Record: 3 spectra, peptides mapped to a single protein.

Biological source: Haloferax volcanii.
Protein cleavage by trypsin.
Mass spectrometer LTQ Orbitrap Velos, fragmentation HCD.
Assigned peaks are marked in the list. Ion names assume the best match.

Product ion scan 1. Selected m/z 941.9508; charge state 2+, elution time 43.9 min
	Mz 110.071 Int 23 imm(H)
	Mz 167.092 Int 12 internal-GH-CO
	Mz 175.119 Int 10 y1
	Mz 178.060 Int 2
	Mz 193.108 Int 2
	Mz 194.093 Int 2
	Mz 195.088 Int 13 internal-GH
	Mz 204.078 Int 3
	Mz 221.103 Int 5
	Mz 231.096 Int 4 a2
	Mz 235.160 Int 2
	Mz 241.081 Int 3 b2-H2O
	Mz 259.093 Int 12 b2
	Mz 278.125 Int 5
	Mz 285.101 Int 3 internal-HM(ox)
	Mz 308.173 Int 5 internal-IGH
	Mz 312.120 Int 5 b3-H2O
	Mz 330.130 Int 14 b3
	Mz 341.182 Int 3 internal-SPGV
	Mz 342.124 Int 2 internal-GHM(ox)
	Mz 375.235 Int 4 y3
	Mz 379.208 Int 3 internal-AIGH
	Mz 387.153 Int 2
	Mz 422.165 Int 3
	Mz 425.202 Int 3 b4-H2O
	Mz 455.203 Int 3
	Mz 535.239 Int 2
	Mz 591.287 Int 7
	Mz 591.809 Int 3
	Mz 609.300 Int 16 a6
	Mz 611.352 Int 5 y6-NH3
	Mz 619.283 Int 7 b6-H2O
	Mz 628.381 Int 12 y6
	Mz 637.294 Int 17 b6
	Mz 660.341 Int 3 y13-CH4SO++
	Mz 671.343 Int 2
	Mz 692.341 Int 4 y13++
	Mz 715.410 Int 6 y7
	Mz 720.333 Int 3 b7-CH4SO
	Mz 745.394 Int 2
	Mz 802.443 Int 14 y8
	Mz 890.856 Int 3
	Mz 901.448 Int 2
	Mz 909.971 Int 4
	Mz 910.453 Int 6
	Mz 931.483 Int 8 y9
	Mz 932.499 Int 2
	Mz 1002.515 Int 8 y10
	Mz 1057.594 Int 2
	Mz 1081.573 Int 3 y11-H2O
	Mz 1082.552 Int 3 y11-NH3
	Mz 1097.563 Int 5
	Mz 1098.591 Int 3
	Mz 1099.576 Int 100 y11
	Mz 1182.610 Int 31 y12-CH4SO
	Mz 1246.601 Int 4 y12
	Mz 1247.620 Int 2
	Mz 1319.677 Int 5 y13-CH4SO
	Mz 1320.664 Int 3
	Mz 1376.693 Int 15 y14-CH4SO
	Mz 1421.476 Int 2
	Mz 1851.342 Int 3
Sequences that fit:
1. EEAIGHM(ox)PAESSPGVSIR [99%]

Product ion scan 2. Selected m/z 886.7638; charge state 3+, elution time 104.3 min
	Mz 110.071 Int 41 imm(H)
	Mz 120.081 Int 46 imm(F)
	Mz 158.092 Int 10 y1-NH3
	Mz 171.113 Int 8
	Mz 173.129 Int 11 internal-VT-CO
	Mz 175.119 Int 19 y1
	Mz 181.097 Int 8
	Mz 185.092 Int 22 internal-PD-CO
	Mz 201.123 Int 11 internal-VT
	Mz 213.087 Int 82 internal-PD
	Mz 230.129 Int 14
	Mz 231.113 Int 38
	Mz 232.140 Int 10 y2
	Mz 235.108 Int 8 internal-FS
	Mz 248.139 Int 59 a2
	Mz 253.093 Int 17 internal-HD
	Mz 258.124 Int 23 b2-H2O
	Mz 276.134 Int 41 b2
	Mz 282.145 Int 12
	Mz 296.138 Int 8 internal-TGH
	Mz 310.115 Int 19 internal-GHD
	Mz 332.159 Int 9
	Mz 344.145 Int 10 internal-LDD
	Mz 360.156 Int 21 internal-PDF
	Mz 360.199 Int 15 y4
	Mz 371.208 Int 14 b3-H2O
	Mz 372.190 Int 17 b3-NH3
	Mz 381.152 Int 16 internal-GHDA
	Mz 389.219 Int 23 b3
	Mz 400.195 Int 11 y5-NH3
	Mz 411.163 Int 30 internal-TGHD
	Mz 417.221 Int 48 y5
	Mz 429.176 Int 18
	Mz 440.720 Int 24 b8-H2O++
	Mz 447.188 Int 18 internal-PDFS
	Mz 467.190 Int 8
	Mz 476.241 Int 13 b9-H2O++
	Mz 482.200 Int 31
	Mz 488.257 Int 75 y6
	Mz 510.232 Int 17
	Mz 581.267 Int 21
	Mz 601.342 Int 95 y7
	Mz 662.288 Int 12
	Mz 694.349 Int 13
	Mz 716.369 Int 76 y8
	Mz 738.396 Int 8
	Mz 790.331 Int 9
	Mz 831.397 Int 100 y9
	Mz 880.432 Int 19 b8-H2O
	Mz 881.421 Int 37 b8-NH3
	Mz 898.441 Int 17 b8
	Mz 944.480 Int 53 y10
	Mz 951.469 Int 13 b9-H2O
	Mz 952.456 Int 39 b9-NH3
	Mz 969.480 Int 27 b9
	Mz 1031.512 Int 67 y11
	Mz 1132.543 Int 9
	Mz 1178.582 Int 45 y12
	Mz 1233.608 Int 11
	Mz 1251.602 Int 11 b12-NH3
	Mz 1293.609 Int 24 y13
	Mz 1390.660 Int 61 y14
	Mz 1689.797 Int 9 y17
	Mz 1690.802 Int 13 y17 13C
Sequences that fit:
1. QFIVTGHDAPTTPDFSLDDIAGGAGR [99%]

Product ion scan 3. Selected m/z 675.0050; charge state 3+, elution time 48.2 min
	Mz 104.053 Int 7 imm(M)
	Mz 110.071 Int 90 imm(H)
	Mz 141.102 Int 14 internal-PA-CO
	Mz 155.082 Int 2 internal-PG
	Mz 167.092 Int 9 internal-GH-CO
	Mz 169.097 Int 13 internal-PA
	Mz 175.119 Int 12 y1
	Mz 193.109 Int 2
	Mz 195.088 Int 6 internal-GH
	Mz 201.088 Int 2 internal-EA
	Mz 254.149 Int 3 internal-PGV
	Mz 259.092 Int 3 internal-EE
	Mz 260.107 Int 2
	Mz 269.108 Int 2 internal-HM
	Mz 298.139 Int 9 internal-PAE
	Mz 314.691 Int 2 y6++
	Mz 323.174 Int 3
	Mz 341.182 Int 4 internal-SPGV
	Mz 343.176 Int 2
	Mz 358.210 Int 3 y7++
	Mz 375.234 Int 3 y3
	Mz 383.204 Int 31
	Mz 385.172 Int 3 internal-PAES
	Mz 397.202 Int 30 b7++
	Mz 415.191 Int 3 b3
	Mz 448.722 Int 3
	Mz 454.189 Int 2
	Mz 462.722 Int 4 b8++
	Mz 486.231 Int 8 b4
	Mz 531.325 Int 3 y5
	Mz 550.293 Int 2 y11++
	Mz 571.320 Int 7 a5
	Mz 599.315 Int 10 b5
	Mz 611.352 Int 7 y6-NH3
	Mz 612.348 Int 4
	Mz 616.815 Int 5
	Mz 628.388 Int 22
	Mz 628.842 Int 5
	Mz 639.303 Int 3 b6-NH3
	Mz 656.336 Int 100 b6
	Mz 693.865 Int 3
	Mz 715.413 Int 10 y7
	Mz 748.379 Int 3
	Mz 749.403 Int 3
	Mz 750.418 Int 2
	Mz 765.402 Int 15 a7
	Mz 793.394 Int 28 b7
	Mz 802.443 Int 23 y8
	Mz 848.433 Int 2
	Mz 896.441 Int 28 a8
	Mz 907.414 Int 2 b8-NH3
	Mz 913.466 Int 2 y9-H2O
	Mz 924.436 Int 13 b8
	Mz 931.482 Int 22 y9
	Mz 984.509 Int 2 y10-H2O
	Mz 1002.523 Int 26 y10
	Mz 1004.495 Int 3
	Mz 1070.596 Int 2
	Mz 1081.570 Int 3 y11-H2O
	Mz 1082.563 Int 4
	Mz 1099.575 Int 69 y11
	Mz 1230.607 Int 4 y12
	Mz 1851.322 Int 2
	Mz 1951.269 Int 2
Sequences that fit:
1. REEAIGHMPAESSPGVSIR [99%]

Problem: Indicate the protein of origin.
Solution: tRNA (pseudouridine(54)-N(1))-methyltransferase (trmY, D4GTL8).

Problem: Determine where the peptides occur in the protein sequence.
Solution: QFIVTGHDAPTTPDFSLDDIAGGAGR (3-28), REEAIGHMPAESSPGVSIR (90-108), EEAIGHMPAESSPGVSIR (91-108).

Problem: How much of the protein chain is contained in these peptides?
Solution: Of the 198 residues in the protein, the peptides cover 45, or 23%.